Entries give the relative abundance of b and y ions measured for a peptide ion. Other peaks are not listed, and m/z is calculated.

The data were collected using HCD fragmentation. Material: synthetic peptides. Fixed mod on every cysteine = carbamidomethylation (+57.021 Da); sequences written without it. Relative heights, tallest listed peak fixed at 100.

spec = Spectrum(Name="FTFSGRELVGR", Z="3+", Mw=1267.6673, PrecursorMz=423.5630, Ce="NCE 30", peaks=[(175.119, 4, "y1"), (232.140, 2, "y2"), (249.123, 7, "b2"), (393.733, 6, "y7^2"), (437.249, 23, "y8^2"), (510.783, 100, "y9^2"), (561.307, 61, "y10^2"), (573.336, 3, "y5")])

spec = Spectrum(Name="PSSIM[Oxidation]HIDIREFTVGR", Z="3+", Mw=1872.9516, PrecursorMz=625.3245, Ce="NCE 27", peaks=[(175.119, 4, "y1"), (185.092, 6, "b2"), (272.124, 3, "b3"), (385.208, 2, "b4"), (432.257, 1, "y4"), (432.738, 1, "y7^2"), (489.280, 100, "y8^2"), (532.244, 2, "b5"), (546.793, 5, "y9^2"), (603.336, 7, "y10^2"), (669.302, 1, "b6"), (671.865, 12, "y11^2"), (708.367, 1, "y6"), (745.383, 11, "y12^2"), (782.387, 2, "b7"), (801.925, 4, "y13^2"), (845.441, 12, "y14^2"), (888.957, 16, "y15^2"), (897.413, 24, "b8"), (977.553, 2, "y8")])

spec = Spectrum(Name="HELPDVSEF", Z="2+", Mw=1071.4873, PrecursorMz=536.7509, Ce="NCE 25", peaks=[(166.086, 100, "y1"), (267.109, 9, "b2"), (295.129, 14, "y2"), (296.640, 2, "b5^2"), (346.174, 9, "b6^2"), (380.193, 29, "b3"), (382.161, 14, "y3"), (389.690, 12, "b7^2"), (454.211, 2, "b8^2"), (592.273, 51, "b5"), (596.256, 2, "y5"), (691.341, 93, "b6"), (693.309, 3, "y6"), (778.373, 56, "b7"), (907.416, 94, "b8")])